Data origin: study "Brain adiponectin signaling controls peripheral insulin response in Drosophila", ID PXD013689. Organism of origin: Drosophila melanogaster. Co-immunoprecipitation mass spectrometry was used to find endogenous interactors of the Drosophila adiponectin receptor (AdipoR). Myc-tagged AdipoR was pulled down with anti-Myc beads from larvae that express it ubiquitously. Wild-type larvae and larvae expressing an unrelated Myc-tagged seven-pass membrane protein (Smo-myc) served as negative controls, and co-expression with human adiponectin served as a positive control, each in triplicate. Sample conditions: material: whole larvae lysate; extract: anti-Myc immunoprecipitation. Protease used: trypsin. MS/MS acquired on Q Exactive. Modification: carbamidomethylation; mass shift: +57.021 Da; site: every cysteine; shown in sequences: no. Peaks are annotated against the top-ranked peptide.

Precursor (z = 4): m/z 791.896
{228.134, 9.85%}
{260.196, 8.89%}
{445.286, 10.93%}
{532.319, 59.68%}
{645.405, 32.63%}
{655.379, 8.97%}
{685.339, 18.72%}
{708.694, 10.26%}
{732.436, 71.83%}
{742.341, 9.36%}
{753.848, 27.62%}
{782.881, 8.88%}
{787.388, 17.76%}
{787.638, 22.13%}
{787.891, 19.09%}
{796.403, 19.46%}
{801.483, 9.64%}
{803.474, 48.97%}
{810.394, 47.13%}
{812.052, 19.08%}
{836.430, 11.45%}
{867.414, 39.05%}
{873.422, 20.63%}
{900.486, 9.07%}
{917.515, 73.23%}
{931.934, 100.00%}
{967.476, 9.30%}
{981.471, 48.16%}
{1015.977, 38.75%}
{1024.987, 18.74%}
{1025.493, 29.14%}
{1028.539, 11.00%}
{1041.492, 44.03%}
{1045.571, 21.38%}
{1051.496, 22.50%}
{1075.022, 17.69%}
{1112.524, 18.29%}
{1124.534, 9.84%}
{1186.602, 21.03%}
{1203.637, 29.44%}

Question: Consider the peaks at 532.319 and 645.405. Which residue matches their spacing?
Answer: The residue mass of leucine or isoleucine (L/I) is 113.084, which matches the gap of 113.086.

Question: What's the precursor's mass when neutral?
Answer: The calculation (m/z − 1.00728) × 4 returns 3163.555 Da.

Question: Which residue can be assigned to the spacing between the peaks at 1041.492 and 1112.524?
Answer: The interval measures 71.032 and matches alanine (A), residue mass 71.037.

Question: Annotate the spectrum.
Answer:
445.286: y4
532.319: y5 +S
645.405: y6 +I
732.436: y7 +S
803.474: y8 +A
917.515: y9 +N
1045.571: y10 +Q
1203.637: y12 +SA
708.694: y20³⁺
742.341: b6
1041.492: b9 +LAD
1112.524: b10 +A
753.848: b13²⁺ +HEQ
810.394: b14²⁺ +L
867.414: b15²⁺ +N
931.934: b16²⁺ +E
981.471: b17²⁺ +V
1024.987: b18²⁺ +S
1124.534: b20²⁺ +AQ
900.486: y9-NH3
1028.539: y10-NH3
1186.602: y12-NH3
1015.977: b18-H2O²⁺
1051.496: b19-H2O²⁺
787.388: p-H2O⁴⁺
787.638: p-NH3⁴⁺
228.134: internal LN
787.891: p-NH3⁴⁺ M+1
1025.493: b18²⁺ M+1

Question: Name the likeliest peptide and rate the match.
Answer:
- RQAEQELADAHEQLNEVSAQNASISAAKR 99%

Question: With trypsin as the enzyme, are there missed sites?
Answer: Missed sites: 2, after R1 and K28.

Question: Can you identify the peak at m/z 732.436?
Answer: The ion y7 gives the peak at m/z 732.436; it corresponds to the last 7 residues (SISAAKR), charge 1+.

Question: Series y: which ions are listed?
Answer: y4, y5, y6, y7, y8, y9, y10, y12 and y20.